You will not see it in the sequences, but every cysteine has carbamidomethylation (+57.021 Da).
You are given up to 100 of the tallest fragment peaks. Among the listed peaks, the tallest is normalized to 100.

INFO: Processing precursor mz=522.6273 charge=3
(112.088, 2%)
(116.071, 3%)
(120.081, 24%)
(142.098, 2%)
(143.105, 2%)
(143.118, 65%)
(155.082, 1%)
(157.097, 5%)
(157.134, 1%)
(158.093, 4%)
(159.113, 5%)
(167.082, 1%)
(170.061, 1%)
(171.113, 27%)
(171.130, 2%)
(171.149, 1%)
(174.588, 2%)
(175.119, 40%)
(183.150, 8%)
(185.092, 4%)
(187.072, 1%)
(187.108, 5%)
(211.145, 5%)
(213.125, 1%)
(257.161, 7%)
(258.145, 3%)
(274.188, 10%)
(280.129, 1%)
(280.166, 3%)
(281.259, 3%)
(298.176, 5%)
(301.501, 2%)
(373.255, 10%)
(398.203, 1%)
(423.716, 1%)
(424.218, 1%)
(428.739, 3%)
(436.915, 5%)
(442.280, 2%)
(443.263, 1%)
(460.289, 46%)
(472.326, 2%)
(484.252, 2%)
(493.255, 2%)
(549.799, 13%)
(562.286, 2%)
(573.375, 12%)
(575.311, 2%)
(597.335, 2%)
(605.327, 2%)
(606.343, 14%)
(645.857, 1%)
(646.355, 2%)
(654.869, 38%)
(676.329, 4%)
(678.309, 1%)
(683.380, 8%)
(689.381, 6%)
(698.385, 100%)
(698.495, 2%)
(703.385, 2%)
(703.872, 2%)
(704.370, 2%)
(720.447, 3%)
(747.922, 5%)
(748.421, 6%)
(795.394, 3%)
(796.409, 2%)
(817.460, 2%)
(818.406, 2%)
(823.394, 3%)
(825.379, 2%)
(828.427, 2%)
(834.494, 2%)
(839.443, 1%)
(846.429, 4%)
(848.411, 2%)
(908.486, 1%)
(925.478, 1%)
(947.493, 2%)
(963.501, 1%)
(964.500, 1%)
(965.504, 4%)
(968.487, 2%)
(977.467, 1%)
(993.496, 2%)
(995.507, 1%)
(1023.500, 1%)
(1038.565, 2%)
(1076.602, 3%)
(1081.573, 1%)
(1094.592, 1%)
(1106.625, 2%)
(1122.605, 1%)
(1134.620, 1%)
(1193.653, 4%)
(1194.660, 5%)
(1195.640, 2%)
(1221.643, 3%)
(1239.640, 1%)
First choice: AVSPLIENFLSVVR, carrying a sodium ion in place of a proton (+21.982 Da) at an undetermined site
Estimated confidence: high
Competing matches: -
Organism: Streptomyces peucetius
What each peak is: 112.088 is immonium R-17; 120.081 is immonium F; 143.118 is a2; 157.097 is SP-28 internal; 158.093 is y1-17; 159.113 is VS-28 internal; 167.082 is SP-18 internal; 171.113 is b2; 175.119 is y1; 183.150 is PL-28 internal; 185.092 is SP internal; 187.108 is VS internal; 211.145 is PL internal; 257.161 is y2-17; 258.145 is b3; 274.188 is y2; 280.166 is SPL-18 internal; 298.176 is SPL internal; 373.255 is y3; 436.915 is y11^3; 442.280 is y4-18; 443.263 is y4-17; 460.289 is y4; 484.252 is y8-18^2; 493.255 is y8^2; 549.799 is y9^2; 573.375 is y5; 597.335 is y10-18^2; 606.343 is y10^2; 645.857 is y11-18^2; 646.355 is y11-17^2; 654.869 is y11^2; 689.381 is y12-18^2; 698.385 is y12^2; 720.447 is y6; 747.922 is y13^2; 748.421 is y13^2 M+1; 817.460 is y7-17; 828.427 is b8-18; 846.429 is b8; 965.504 is a9; 968.487 is y8-17; 993.496 is b9; 1081.573 is y9-17; 1194.660 is y10-17

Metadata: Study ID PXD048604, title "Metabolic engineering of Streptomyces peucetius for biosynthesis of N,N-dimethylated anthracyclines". The origin of the sample is Streptomyces peucetius subsp. caesius. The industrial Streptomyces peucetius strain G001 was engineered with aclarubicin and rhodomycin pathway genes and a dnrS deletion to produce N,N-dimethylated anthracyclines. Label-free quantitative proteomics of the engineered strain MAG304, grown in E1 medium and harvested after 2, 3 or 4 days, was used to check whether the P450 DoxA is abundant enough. Protease used: trypsin. The fragmentation method was HCD, and the measurements were made on Q Exactive HF.